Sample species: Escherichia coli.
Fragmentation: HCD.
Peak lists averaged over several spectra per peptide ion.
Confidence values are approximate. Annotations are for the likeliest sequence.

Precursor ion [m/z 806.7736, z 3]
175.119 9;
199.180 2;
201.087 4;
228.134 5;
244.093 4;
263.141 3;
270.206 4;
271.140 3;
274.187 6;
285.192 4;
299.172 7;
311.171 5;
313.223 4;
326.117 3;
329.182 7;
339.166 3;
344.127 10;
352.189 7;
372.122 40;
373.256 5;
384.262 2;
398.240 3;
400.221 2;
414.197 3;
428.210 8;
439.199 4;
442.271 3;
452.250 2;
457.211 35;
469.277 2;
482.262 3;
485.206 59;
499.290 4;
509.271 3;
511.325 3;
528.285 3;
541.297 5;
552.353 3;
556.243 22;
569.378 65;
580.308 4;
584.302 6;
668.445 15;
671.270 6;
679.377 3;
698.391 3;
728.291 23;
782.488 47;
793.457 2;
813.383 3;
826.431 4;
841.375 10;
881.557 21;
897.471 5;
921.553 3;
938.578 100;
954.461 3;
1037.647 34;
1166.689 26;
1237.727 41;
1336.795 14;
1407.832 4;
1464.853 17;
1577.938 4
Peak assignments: {"175.119": "y1", "274.187": "y2", "373.256": "y3", "569.378": "y5", "285.192": "y5²⁺", "668.445": "y6", "782.488": "y7", "881.557": "y8", "938.578": "y9", "1037.647": "y10", "1166.689": "y11", "1237.727": "y12", "1336.795": "y13", "1407.832": "y14", "1464.853": "y15", "1577.938": "y16", "372.122": "b3", "485.206": "b4", "556.243": "b5", "671.270": "b6", "728.291": "b7", "841.375": "b8", "954.461": "b9", "552.353": "y5-NH3", "921.553": "y9-NH3", "344.127": "a3", "457.211": "a4", "813.383": "a8", "201.087": "internal AE", "228.134": "internal GAV", "244.093": "internal ADG", "271.140": "internal GVN", "299.172": "internal GAVA", "311.171": "internal NVP"}
Shortlist: {"C(pyrocam)DLIADGIIGAVAEVGVNVPVVVR": "99%"}
Mods: cyclised carbamidomethylation on C1 | Cleavages seen: 20 of 23 | Protein: Succinate--CoA ligase [ADP-forming] subunit beta (sucC, P0A836) | Position in protein: 325-348 | Order not shown by the fragments: C1-L3, P20-V21